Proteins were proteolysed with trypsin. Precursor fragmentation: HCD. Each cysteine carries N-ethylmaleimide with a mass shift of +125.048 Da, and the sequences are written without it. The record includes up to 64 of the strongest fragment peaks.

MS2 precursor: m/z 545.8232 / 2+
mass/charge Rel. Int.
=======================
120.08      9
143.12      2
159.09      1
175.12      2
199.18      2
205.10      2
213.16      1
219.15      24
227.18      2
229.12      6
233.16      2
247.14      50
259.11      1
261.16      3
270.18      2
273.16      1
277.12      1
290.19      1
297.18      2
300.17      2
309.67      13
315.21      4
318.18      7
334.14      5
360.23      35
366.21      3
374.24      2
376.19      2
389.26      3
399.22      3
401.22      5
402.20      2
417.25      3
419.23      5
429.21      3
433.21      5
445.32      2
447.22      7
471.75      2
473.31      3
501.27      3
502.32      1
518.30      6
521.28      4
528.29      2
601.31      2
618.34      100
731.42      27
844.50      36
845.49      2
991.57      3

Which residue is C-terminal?
Arginine, i.e. R.

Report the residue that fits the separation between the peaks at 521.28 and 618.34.
The spacing of 97.06 matches proline (P), whose residue mass is 97.05.

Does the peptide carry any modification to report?
No, none.

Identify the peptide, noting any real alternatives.
VFILPGAAFR
Reliability: very high, 99%
Next best: none found

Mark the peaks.
  618.34 y_6
  247.14 b_2
  844.50 y_8
  360.23 b_3
  731.42 y_7
  219.15 a_2
  309.67 y_6 2+
  120.08 Imm-F
  521.28 y_5
  366.21 y_7 2+
  261.16 int FI
  991.57 y_9
  473.31 b_4
  199.18 int IL-CO
  445.32 a_4
  374.24 int FIL
  227.18 int IL
  601.31 y_6-NH3
  233.16 int FI-CO
  175.12 y_1

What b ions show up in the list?
b2, b3 and b4.

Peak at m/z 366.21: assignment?
m/z 366.21 represents y_7 2+, namely the last 7 residues (LPGAAFR), charge 2+.

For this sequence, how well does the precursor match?
The error is -1.5 ppm relative to the theoretical m/z of 545.8240.

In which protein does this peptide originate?
Tyrosine aminotransferase (AAT19DRAFT_16065, A0A2T0A5M2, Rhodotorula toruloides), residues 406 to 415; number of other genes with the same peptide: 3.